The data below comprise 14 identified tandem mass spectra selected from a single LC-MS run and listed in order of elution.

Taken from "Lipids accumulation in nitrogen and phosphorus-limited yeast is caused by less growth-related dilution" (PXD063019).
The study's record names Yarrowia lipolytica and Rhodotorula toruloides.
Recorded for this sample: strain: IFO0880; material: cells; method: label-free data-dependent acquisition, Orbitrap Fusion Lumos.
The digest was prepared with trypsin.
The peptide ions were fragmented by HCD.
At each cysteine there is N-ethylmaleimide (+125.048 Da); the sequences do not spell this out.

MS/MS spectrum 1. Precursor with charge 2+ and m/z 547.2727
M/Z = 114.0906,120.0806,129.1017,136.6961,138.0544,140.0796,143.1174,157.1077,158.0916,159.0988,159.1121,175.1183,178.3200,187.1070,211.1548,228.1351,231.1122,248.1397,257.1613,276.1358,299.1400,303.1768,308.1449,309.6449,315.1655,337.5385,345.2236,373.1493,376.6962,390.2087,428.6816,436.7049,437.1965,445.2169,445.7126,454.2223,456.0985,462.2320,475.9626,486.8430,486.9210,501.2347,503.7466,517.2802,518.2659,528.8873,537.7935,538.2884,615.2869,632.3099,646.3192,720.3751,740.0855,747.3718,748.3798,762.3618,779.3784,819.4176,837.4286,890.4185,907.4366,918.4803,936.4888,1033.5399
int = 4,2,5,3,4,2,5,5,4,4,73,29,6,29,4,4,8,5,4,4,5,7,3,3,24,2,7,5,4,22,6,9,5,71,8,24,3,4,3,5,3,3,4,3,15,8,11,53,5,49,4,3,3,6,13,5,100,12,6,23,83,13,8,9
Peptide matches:
- SVQFNQSQR: very high, 99%
Mass error: -0.3 ppm
Cleavages seen: 7 of 8
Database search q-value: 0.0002
Interpreted peaks: 120.08 imm(F) | 157.11 y1-H2O | 158.09 y1-NH3 | 159.11 a2 | 175.12 y1 | 187.11 b2 | 228.14 int VQ | 248.14 int QF-CO | 276.14 int QF | 303.18 y2 | 308.14 y5-NH3++ | 315.17 b3 | 390.21 y3 | 445.71 y7-NH3++ | 454.22 y7++ | 462.23 b4 | 518.27 y4 | 615.29 y5-NH3 | 632.31 y5 | 779.38 y6 | 907.44 y7

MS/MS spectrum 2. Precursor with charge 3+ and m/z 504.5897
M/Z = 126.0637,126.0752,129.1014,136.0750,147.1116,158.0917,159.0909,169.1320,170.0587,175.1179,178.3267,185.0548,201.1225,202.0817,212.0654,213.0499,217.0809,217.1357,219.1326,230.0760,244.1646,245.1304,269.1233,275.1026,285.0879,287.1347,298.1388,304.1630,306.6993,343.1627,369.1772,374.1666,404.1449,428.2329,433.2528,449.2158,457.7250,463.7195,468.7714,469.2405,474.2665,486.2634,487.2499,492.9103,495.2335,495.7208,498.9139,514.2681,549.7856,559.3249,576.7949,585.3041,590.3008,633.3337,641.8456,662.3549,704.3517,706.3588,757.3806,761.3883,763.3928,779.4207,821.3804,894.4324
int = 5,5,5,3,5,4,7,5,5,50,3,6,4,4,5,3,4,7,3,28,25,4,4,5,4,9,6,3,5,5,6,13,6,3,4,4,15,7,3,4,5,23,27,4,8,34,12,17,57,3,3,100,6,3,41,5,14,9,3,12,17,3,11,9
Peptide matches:
- DNLAAIHDETTRR: very high, 99%
Mass error: -1.0 ppm
Cleavages seen: 7 of 12
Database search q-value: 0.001
Interpreted peaks: 158.09 y1-NH3 | 175.12 y1 | 202.08 a2 | 212.07 b2-H2O | 213.05 b2-NH3 | 230.08 b2 | 343.16 b3 | 428.23 y11+++ | 449.22 y7-NH3++ | 457.73 y7++ | 498.91 prec-NH3+++ | 514.27 y8++ | 549.79 y9++ | 576.79 y10-NH3++ | 585.30 y10++ | 633.33 y11-NH3++ | 641.85 y11++ | 662.35 y5

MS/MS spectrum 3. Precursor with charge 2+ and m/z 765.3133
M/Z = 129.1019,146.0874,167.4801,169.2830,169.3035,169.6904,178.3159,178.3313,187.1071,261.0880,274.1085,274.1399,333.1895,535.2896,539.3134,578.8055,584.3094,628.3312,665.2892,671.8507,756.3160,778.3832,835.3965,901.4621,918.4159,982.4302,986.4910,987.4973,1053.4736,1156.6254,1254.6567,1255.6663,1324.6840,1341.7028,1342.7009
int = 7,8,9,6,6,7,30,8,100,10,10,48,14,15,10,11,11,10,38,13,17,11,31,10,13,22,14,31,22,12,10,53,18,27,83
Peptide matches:
- TDMEAM[Oxidation]GLGDGSSSR: high, 90%
Mass error: -0.9 ppm
Cleavages seen: 5 of 14
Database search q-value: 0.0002
Interpreted peaks: 665.29 y7 | 756.32 prec-H2O++ | 778.38 y8 | 835.40 y9 | 982.43 y10 | 1053.47 y11

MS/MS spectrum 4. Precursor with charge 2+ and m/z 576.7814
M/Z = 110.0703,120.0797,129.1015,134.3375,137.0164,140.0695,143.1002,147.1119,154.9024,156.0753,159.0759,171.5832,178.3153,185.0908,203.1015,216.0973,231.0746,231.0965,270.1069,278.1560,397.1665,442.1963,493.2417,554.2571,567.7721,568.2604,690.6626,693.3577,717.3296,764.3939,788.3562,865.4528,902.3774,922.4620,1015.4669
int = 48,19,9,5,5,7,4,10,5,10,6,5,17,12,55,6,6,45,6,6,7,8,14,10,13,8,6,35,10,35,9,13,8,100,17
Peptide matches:
- TEGTASISGAMK: very high, 99%
Mass error: -0.9 ppm
Cleavages seen: 5 of 11
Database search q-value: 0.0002
Interpreted peaks: 129.10 y1-H2O | 147.11 y1 | 159.08 int GT | 203.10 a2 | 216.10 int SGA | 231.10 b2 | 270.11 b3-H2O | 442.20 b5-H2O | 493.24 y5 | 567.77 prec-H2O++ | 568.26 prec-NH3++ | 693.36 y7 | 764.39 y8 | 922.46 y10

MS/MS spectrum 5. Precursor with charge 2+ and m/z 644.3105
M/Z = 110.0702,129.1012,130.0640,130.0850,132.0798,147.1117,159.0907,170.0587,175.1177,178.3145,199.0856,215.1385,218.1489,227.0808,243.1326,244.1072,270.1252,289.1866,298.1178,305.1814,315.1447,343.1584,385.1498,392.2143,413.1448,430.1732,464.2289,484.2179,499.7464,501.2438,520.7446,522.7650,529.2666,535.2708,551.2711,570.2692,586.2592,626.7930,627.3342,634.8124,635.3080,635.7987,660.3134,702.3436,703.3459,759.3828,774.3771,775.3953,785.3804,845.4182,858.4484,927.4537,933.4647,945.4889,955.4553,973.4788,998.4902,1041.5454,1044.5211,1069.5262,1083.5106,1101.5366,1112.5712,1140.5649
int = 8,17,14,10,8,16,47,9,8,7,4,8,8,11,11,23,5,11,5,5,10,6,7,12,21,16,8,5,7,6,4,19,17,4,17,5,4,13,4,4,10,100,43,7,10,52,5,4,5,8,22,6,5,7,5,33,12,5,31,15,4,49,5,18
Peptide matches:
- WGADVVMHSGTK: very high, 99%
Mass error: -1.0 ppm
Cleavages seen: 10 of 11
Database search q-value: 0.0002
Interpreted peaks: 110.07 imm(H) | 129.10 y1-H2O | 130.09 y1-NH3 | 147.11 y1 | 159.09 imm(W) | 244.11 b2 | 305.18 y3 | 315.14 b3 | 343.16 int GADV | 392.21 y4 | 430.17 b4 | 522.77 y10++ | 529.27 y5 | 551.27 y11++ | 635.31 prec-H2O++ | 635.80 prec-NH3++ | 660.31 y6 | 759.38 y7 | 858.45 y8 | 955.46 y9-H2O | 973.48 y9 | 1044.52 y10 | 1083.51 y11-H2O | 1101.54 y11

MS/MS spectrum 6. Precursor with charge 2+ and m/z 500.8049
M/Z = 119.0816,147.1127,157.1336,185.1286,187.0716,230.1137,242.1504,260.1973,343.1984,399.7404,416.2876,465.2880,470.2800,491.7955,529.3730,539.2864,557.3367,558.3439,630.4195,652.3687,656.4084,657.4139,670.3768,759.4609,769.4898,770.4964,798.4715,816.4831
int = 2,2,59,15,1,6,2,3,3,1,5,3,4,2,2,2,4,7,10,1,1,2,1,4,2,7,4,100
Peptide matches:
- AIGETIGVIK: very high, 99%
Mass error: -1.2 ppm
Cleavages seen: 8 of 9
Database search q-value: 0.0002
Interpreted peaks: 147.11 y1 | 157.13 a2 | 185.13 b2 | 187.07 int GE | 242.15 b3 | 260.20 y2 | 399.74 y8-H2O++ | 416.29 y4 | 465.29 y9++ | 529.37 y5 | 630.42 y6 | 759.46 y7 | 798.47 y8-H2O | 816.48 y8

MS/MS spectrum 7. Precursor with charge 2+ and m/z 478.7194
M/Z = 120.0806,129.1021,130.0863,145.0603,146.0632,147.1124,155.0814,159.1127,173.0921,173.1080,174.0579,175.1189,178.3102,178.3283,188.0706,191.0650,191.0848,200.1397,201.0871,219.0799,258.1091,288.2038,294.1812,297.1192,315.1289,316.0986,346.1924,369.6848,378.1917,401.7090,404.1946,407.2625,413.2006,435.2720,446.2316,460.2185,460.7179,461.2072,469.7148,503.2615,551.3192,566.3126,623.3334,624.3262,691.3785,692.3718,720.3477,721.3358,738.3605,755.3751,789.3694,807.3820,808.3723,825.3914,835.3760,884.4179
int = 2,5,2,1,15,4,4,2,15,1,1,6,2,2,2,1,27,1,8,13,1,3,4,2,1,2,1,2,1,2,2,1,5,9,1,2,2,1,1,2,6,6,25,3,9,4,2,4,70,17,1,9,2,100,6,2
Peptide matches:
- MSDGMFLR: very high, 99%
Mass error: -1.4 ppm
Cleavages seen: 7 of 7
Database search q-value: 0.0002
Interpreted peaks: 120.08 imm(F) | 175.12 y1 | 191.08 a2 | 219.08 b2 | 288.20 y2 | 316.10 b3-H2O | 369.68 y6++ | 404.19 y7-H2O++ | 413.20 y7++ | 435.27 y3 | 469.71 prec-H2O++ | 566.31 y4 | 623.33 y5 | 720.35 y6-H2O | 721.34 y6-NH3 | 738.36 y6 | 807.38 y7-H2O | 808.37 y7-NH3 | 825.39 y7
Likely co-fragmented peptide: AEGM[Oxidation]GSLFK, charge 2, m/z 478.23; its peaks: 147.11 y1 | 201.09 b2 | 258.11 b3 | 294.18 y2 | 407.26 y3 | 551.32 y5 | 755.38 y7 | 884.42 y8

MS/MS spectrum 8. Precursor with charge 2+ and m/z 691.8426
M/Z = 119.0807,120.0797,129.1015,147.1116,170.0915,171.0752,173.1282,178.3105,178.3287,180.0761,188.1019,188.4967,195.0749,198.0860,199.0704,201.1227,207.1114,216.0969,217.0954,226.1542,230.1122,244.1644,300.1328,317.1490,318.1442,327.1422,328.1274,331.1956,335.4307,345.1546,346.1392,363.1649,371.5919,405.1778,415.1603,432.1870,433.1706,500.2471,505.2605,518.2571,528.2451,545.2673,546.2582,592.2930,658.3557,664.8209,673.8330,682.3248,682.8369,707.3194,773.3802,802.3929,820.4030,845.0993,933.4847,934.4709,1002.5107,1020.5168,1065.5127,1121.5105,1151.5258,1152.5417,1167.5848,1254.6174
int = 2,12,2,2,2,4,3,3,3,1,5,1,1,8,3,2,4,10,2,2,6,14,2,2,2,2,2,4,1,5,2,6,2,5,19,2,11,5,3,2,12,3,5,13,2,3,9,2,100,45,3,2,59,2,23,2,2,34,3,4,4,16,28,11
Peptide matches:
- QSFSLLDSSSSPK: very high, 99%
Mass error: -1.4 ppm
Cleavages seen: 11 of 12
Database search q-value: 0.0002
Interpreted peaks: 120.08 imm(F) | 129.10 y1-H2O | 147.11 y1 | 173.13 int SL-CO | 188.10 a2 | 198.09 b2-H2O | 199.07 b2-NH3 | 201.12 int SL | 216.10 b2 | 226.15 y2-H2O | 244.16 y2 | 331.20 y3 | 345.15 b3-H2O | 346.14 b3-NH3 | 363.16 b3 | 432.19 b4-H2O | 433.17 b4-NH3 | 505.26 y5 | 545.27 b5-H2O | 546.26 b5-NH3 | 592.29 y6 | 658.36 b6-H2O | 682.84 prec-H2O++ | 707.32 y7 | 773.38 b7-H2O | 802.39 y8-H2O | 820.40 y8 | 933.48 y9 | 1002.51 y10-H2O | 1020.52 y10 | 1121.51 b11-H2O | 1167.58 y11 | 1254.62 y12

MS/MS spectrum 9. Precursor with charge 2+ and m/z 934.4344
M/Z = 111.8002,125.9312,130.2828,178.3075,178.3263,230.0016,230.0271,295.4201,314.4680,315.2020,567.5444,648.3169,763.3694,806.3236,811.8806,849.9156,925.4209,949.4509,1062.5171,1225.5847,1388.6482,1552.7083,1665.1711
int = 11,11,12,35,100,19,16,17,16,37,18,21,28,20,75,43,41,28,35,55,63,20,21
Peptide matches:
- SGTPHYYLTAEINMDR: high, 90%
Mass error: -1.5 ppm
Cleavages seen: 7 of 15
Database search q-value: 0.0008
Interpreted peaks: 648.32 y5 | 763.37 y12++ | 811.88 y13++ | 925.42 prec-H2O++ | 949.45 y8 | 1062.52 y9 | 1225.58 y10 | 1388.65 y11

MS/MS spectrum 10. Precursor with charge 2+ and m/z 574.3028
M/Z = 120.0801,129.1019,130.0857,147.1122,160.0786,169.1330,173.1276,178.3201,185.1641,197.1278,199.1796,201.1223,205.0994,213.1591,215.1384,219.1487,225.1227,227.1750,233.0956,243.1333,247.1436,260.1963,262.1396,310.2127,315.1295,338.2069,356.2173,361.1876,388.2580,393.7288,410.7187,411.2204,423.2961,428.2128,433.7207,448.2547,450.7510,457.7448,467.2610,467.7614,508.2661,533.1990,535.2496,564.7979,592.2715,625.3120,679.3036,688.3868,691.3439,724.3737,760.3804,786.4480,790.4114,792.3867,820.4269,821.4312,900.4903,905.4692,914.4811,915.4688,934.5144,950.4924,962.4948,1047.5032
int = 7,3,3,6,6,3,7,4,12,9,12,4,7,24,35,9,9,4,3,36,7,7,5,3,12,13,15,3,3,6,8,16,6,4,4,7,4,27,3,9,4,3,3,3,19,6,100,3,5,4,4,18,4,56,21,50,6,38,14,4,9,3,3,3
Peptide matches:
- ELLISGSWDK: very high, 99%
Mass error: -0.9 ppm
Cleavages seen: 7 of 9
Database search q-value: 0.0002
Interpreted peaks: 129.10 y1-H2O | 130.09 y1-NH3 | 147.11 y1 | 173.13 int IS-CO | 199.18 int LL-CO | 201.12 int IS | 215.14 a2 | 225.12 b2-H2O | 227.18 int LL | 243.13 b2 | 262.14 y2 | 338.21 b3-H2O | 356.22 b3 | 535.25 y4 | 592.27 y5 | 679.30 y6 | 792.39 y7 | 905.47 y8

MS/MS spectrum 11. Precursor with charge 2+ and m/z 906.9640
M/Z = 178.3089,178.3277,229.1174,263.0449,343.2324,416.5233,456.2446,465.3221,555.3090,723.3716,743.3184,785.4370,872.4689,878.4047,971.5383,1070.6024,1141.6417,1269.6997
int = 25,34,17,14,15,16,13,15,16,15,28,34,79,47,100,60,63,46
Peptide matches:
- GEVEEGAAVVSPVLEEAK: high, 90%
Mass error: -1.0 ppm
Cleavages seen: 6 of 17
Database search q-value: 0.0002
Interpreted peaks: 229.12 int EV | 743.32 b8 | 785.44 y7 | 872.47 y8 | 971.54 y9 | 1070.60 y10 | 1141.64 y11 | 1269.70 y13

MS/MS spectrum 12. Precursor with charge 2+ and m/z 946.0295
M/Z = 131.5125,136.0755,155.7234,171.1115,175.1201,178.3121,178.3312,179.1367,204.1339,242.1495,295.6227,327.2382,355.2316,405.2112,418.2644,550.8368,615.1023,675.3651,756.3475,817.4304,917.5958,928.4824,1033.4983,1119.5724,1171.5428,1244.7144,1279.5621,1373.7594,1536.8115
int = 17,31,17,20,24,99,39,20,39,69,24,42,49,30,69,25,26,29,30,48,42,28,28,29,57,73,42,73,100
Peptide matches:
- IGAIYEGTSNIQLITIGK: high, 90%
Mass error: -0.9 ppm
Cleavages seen: 8 of 17
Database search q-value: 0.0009
Interpreted peaks: 136.08 imm(Y) | 171.11 b2 | 204.13 y2 | 242.15 b3 | 327.24 a4 | 355.23 b4 | 405.21 int GAIY | 418.26 y4 | 1119.57 b11 | 1244.71 y12 | 1373.76 y13 | 1536.81 y14

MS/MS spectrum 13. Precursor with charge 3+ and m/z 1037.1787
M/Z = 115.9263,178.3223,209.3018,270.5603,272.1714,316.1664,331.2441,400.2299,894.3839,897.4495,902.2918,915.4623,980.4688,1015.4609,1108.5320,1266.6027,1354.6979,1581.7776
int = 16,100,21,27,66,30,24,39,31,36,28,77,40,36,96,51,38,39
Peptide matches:
- TPPLSANSFPTQLSSPFASAGASYQTTQPR: high, 90%
Mass error: -0.3 ppm
Cleavages seen: 8 of 29
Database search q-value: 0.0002
Interpreted peaks: 272.17 y2 | 316.17 int PFA | 400.23 y3 | 897.45 b9-H2O | 915.46 b9 | 980.47 y8 | 1108.53 y10 | 1266.60 y12 | 1354.70 b13 | 1581.78 y15

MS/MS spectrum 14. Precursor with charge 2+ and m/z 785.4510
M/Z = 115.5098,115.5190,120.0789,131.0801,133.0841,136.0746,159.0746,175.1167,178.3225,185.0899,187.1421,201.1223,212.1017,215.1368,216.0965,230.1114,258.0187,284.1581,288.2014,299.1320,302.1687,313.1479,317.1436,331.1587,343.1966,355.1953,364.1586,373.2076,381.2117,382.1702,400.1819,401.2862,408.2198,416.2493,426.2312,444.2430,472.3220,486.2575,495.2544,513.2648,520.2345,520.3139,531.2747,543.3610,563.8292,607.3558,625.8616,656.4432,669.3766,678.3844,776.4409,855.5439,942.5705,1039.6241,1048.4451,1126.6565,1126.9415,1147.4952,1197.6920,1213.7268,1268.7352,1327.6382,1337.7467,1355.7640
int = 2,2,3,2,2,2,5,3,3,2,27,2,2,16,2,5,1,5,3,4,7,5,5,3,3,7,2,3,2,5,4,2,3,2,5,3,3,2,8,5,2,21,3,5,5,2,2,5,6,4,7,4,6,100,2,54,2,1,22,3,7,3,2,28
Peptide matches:
- TISAASPSAQIAALLR: very high, 99%
Mass error: -0.7 ppm
Cleavages seen: 13 of 15
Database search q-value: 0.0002
Interpreted peaks: 131.08 int SA-CO | 159.07 int SA | 175.12 y1 | 185.09 int SP | 187.14 a2 | 201.12 int IS | 212.10 int SAA-H2O | 215.14 b2 | 230.11 int SAA | 284.16 b3-H2O | 288.20 y2 | 302.17 b3 | 317.14 int SAAS | 343.20 int ISAA | 355.20 b4-H2O | 373.21 b4 | 401.29 y3 | 416.25 a5 | 426.23 b5-H2O | 444.24 b5 | 472.32 y4 | 513.26 b6-H2O | 520.31 y10++ | 531.27 b6 | 543.36 y5 | 563.83 y11++ | 625.86 y13-H2O++ | 656.44 y6 | 669.38 y14-H2O++ | 678.38 y14++ | 776.44 prec-H2O++ | 855.54 y8 | 942.57 y9 | 1039.62 y10 | 1126.66 y11 | 1197.69 y12 | 1268.74 y13 | 1337.75 y14-H2O | 1355.76 y14